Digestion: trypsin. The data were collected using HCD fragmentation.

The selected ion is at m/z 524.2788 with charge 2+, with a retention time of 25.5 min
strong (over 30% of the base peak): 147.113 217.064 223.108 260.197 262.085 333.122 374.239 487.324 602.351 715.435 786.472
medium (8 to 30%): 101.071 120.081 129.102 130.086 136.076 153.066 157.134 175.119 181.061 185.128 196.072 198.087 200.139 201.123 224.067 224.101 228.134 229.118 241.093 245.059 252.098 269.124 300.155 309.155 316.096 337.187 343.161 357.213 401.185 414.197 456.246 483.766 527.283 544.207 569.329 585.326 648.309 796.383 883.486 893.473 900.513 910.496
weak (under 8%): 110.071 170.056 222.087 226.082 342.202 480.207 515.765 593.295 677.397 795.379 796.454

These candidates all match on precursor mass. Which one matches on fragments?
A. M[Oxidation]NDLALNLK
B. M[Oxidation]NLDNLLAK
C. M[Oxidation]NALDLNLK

Answer: C
Matched b and y ions stand at 7 for A, 4 for B and 10 for C.

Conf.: confident, 99%
Ion assignments: y1-H2O 129.102, y1-NH3 130.086, y1 147.113, int AL-CO 157.134, int AL 185.128, b2-CH4SO 198.087, int LN-CO 200.139, int LD-CO 201.123, int LN 228.134, int LD 229.118, b2-NH3 245.059, y2 260.197, b2 262.085, b3-CH4SO 269.124, int ALD 300.155, b3-NH3 316.096, b3 333.122, int LDL 342.202, int DLN 343.161, y3-NH3 357.213, y3 374.239, int NALD 414.197, int LDLN 456.246, y4 487.324, precursor-NH3++ 515.765, b5-NH3 544.207, y5-NH3 585.326, y5 602.351, y6 715.435, y7 786.472, y8-NH3 883.486, y8 900.513